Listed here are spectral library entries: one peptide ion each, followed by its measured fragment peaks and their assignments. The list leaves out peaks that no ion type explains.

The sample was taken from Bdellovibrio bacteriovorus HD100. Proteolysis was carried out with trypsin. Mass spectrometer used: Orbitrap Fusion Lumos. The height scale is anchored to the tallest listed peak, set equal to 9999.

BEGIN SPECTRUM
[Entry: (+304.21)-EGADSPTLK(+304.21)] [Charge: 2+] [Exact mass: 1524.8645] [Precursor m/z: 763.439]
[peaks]
305.215 (1429) cleaved tag
406.261 (818) a1
434.256 (3731) b1
451.320 (6059) y1
491.279 (1336) b2
562.317 (1224) b3
564.401 (2297) y2
677.342 (9999) b4
746.371 (718) b5-H2O
754.436 (2136) parent-H2O²⁺
849.535 (6759) y5
962.472 (3038) b7
964.567 (1509) y6
1047.564 (882) a8
1057.546 (871) b8-H2O
1075.560 (2256) b8
1092.621 (2244) y8
END SPECTRUM
Match probability: 0.99

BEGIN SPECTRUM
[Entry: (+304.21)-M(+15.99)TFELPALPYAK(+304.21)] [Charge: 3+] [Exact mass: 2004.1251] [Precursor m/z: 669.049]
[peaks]
169.097 (2396) int. PA
211.144 (369) int. LP
233.128 (2324) int. PY-CO
261.123 (1124) int. PY
282.181 (993) int. LPA
305.213 (452) cleaved tag
332.160 (435) int. PYA
391.739 (2761) y4²⁺
448.282 (301) y5²⁺
451.319 (3906) y1
452.249 (947) b1
522.357 (5898) y2
535.287 (267) b2-H2O
553.298 (1803) b2
636.367 (371) b3-CH4SO
685.419 (3874) y3
700.365 (1178) b3
765.408 (1950) b4-CH4SO
782.472 (9999) y4
801.413 (491) a4
829.407 (8525) b4
878.493 (1734) b5-CH4SO
895.557 (242) y5
914.498 (680) a5
924.482 (366) b5-H2O
942.491 (6445) b5
966.595 (188) y6
1039.544 (279) b6
1046.580 (976) b7-CH4SO
1063.648 (230) y7
1082.586 (301) a7
1110.580 (1833) b7
1159.671 (378) b8-CH4SO
1223.669 (502) b8
END SPECTRUM
Match probability: 0.99

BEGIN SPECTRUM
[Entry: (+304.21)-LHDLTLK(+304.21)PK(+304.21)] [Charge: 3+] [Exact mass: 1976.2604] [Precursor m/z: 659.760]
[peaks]
305.215 (5694) cleaved tag
418.299 (4223) b1
433.755 (2116) b5-H2O²⁺
451.319 (5758) y1
548.374 (9999) y2
670.389 (3694) b3
715.456 (4066) b7²⁺
783.465 (1763) b4
END SPECTRUM
Match probability: 0.99